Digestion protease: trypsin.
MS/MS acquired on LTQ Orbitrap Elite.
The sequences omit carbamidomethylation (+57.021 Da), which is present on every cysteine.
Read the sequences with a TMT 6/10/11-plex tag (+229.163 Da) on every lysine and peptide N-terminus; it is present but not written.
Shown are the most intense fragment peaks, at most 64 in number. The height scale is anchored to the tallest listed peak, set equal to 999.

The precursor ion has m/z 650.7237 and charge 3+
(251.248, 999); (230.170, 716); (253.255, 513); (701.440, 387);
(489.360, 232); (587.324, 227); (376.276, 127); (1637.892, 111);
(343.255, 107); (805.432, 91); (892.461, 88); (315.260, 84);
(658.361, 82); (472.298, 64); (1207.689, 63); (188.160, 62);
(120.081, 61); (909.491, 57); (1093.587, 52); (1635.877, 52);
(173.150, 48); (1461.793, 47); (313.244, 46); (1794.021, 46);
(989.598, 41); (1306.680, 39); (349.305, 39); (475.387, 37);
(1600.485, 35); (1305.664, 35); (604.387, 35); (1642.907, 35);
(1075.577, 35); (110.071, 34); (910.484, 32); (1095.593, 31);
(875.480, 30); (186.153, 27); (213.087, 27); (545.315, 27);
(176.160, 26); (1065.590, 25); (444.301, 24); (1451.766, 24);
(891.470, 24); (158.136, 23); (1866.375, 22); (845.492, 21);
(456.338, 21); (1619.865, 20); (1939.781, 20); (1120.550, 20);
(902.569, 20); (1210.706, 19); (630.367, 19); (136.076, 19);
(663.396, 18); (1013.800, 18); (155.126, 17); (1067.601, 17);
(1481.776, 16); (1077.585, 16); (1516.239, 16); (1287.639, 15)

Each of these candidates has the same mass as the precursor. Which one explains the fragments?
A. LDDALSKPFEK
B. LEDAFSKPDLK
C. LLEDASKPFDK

LEDAFSKPDLK, choice B. Counting the matched b and y ions gives 2 for A, 11 for B and 3 for C.

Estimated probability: 99%
Marked peaks: 120.08 = imm(F) | 230.17 = tag ion | 315.26 = a(1) | 343.26 = b(1) | 376.28 = y(1) | 444.30 = a(2) | 472.30 = b(2) | 489.36 = y(2) | 587.32 = b(3) | 604.39 = y(3) | 630.37 = a(4) | 658.36 = b(4) | 701.44 = y(4) | 805.43 = b(5) | 892.46 = b(6) | 1461.79 = b(9)